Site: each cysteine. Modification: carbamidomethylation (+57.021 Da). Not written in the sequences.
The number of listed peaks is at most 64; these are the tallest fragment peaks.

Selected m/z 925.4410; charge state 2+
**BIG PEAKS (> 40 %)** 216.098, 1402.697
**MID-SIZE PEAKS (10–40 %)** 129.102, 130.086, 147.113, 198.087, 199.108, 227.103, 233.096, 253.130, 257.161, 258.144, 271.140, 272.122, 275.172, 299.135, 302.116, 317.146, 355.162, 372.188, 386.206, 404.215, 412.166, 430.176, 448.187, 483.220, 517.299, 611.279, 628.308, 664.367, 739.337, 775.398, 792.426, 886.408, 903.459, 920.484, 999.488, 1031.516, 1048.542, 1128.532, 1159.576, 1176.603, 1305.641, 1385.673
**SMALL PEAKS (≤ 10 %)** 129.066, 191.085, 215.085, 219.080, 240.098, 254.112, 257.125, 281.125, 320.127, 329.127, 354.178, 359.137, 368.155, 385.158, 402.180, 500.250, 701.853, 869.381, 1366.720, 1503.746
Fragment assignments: y1 147.113; y2 275.172; y3 404.215; y4 517.299; y5 664.367; y6 792.426; y7 920.484; y8 1048.542; y9 1176.603; y10 1305.641; y11 1402.697; y11 2+ 701.853; y12 1503.746; b2 129.066; b3 216.098; b5 448.187; y1-H2O 129.102; y1-NH3 130.086; y2-H2O 257.161; y2-NH3 258.144; y3-H2O 386.206; y6-NH3 775.398; y7-NH3 903.459; y8-NH3 1031.516; y9-NH3 1159.576; y11-NH3 1385.673; b3-H2O 198.087; b4-H2O 329.127; b5-H2O 430.176; SM-CO internal 191.085; TP internal 199.108; MT-H2O internal 215.085; SM internal 219.080; PE internal 227.103; MT internal 233.096; QQ internal 257.125; SMT-H2O internal 302.116; SMT internal 320.127; PEQ internal 355.162; PEQQ internal 483.220; PEQQQ internal 611.279; PEQQQQ internal 739.337
Assignment: AGSMTPEQQQQFIEQK 0.99
Mods: none
Elemental formula: C78H124N22O28S
Precursor mass error: -0.1 ppm
Share of listed intensity explained: 75%
Bond coverage: 14 of 15
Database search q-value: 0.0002
Measured neutral mass: 1848.867 Da

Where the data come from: Digestion protease: trypsin. Measured on Q Exactive HF (HCD).